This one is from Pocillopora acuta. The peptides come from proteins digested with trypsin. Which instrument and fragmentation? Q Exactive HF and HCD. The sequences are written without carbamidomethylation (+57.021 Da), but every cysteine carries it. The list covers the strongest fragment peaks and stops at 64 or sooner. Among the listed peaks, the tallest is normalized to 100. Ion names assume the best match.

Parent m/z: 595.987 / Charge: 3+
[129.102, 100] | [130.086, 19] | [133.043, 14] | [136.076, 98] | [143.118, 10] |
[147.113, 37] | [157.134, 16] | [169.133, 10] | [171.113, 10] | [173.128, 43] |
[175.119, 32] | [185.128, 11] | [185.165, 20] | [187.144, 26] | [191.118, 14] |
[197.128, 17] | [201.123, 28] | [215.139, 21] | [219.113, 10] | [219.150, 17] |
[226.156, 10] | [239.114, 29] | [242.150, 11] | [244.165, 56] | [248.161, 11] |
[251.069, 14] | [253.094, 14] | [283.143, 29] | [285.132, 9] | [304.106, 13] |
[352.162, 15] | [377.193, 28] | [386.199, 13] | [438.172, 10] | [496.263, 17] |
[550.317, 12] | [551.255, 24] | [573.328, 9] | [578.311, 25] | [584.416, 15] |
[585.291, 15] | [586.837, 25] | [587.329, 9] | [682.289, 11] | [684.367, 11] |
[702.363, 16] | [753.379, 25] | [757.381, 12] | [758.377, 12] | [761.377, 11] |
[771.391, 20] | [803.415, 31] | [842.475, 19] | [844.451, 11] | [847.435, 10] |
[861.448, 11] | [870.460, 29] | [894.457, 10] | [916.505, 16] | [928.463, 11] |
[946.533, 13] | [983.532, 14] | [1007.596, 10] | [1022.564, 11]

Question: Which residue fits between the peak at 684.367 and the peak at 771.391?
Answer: A difference of 87.024 is observed; it matches serine (S), residue mass 87.032.

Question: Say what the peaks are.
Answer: 129.102 = y1-18, 130.086 = y1-17, 147.113 = y1, 226.156 = y2-18, 244.165 = y2, 377.193 = b7-18^2, 386.199 = b7^2, 573.328 = y5, 585.291 = b5, 684.367 = b6, 702.363 = y6, 753.379 = b7-18, 771.391 = b7, 803.415 = y7, 870.460 = b8, 916.505 = y8, 983.532 = b9

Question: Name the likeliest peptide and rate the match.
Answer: RHGFSVSVITESEIPK [99%]

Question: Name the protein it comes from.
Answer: Ig-like domain-containing protein (pdam_00000045, A0A3M6UWY5, Pocillopora damicornis), residues 488 to 503 (not unique: other genes encoding it, 1).

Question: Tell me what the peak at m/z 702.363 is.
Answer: m/z 702.363 is due to y6, that is, the last 6 residues (ESEIPK), charge 1+.

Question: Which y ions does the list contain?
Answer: y1, y2, y5, y6, y7 and y8.